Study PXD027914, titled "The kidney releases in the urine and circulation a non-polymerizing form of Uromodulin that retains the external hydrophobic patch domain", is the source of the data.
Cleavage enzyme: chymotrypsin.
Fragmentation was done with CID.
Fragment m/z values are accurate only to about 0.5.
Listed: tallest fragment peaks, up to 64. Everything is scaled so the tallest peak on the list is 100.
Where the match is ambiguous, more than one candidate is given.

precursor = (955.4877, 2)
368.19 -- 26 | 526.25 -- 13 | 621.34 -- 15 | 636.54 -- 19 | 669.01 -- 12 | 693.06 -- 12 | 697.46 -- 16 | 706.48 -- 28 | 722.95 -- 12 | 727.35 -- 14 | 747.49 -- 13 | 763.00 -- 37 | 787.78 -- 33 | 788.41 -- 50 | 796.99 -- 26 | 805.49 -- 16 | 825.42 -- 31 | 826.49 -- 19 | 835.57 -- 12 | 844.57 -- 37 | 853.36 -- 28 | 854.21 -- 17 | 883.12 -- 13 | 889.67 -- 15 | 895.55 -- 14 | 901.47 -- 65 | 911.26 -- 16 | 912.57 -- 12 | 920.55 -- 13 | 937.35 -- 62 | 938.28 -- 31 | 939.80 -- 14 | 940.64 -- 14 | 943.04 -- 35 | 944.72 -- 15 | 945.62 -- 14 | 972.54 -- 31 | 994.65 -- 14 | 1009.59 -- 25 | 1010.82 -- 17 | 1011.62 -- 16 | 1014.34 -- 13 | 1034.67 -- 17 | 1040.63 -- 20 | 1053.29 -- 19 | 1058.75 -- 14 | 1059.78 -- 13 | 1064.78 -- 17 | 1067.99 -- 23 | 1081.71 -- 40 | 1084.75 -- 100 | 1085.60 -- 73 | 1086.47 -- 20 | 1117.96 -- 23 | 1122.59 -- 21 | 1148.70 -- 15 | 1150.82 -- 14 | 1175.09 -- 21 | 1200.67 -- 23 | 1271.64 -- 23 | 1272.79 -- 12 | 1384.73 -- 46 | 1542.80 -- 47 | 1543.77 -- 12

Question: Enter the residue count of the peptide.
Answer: Residue count: 17.

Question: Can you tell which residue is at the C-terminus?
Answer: The residue is tryptophan (W).

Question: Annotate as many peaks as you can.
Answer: 368.19 -> y2 +YW, 526.25 -> y4 +SA, 825.42 -> y7 +DAL, 1009.59 -> y9 +AL, 1122.59 -> y10 +I, 788.41 -> b7, 901.47 -> b8 +I, 972.54 -> b9 +A, 1200.67 -> b11 +LD, 1271.64 -> b12 +A, 636.54 -> b12++, 1384.73 -> b13 +L, 693.06 -> b13++, 1542.80 -> b15 +SA, 621.34 -> y5-H2O, 826.49 -> y7 13C, 1272.79 -> b12 13C, 1543.77 -> b15 13C

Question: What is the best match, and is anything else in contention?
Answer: RSTQDTVIALDALSAYW - 99%